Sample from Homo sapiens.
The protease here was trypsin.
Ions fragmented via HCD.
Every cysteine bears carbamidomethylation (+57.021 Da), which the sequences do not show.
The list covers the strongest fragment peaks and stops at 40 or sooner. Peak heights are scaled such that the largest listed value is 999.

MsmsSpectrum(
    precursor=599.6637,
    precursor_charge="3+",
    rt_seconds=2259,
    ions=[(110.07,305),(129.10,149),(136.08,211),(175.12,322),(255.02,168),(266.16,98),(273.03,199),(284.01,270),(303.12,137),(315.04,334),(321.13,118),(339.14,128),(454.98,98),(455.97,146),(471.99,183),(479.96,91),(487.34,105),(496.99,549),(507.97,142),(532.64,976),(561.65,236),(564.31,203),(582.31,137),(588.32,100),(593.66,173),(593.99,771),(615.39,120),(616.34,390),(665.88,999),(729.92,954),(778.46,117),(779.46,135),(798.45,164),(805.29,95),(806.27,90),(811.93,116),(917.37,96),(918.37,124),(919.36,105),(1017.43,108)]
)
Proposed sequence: NSHKVSPVLRDFLER - fairly confident, 90%
Mods: none
Theoretical neutral mass: 1795.9693 Da
Intensity explained: 59%
From protein: Serine/threonine-protein kinase PAK 6 (PAK6, Q9NQU5)
Location: 623-637
Taxon: Homo sapiens
Ions assigned: 175.12 y1, 564.31 y4, 616.34 y10²⁺, 665.88 y11²⁺, 729.92 y12²⁺, 798.45 y13²⁺, 532.64 y13³⁺, 561.65 y14³⁺, 339.14 b3, 321.13 b3-H2O, 593.66 precursor-H2O³⁺, 593.99 precursor-NH3³⁺, 266.16 int. HK, 110.07 imm H